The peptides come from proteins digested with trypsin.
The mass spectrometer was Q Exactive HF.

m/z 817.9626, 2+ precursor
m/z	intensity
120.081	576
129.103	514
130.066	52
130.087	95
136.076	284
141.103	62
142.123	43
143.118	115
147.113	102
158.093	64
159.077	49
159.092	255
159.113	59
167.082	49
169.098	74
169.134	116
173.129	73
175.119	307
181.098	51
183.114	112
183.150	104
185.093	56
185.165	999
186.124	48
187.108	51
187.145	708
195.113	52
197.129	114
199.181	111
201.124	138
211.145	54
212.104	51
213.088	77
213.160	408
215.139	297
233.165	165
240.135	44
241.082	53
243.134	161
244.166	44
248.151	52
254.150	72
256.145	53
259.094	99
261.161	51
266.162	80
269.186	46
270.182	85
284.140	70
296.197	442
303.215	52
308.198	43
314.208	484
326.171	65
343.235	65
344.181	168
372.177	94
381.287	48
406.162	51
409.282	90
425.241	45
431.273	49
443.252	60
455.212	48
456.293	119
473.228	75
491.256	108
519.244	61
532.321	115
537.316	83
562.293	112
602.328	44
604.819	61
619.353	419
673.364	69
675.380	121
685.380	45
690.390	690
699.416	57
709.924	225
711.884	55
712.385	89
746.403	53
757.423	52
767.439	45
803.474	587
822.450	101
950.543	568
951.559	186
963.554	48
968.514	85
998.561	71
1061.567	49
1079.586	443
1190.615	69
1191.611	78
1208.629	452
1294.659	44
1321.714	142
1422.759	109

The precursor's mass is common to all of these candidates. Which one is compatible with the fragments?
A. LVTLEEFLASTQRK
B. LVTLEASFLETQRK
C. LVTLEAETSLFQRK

Candidate A. How many b and y ions match? 17 for A, 12 for B and 11 for C.

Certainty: confident, 99%
Annotated peaks:
120.081	imm(F)
129.103	y1-H2O
130.087	y1-NH3
147.113	y1
159.077	int AS
173.129	int VT-CO
183.114	int VT-H2O
185.165	a2
187.145	int TL-CO
197.129	int TL-H2O
201.124	int VT
213.160	b2
215.139	int TL
233.165	int FL-CO
241.082	int EE-H2O
243.134	int LE
259.094	int EE
261.161	int FL
296.197	b3-H2O
303.215	y2
314.208	b3
326.171	int TLE-H2O
344.181	int TLE
372.177	int LEE
406.162	int EEF
409.282	b4-H2O
431.273	y3
443.252	int VTLE
473.228	int TLEE
519.244	int LEEF
532.321	y4
602.328	y5-NH3
604.819	y10^2
619.353	y5
673.364	y6-NH3
685.380	b6
690.390	y6
711.884	y12^2
712.385	y12^2 13C
803.474	y7
950.543	y8
998.561	b9-H2O
1061.567	y9-H2O
1079.586	y9
1190.615	y10-H2O
1191.611	y10-NH3
1208.629	y10
1321.714	y11
1422.759	y12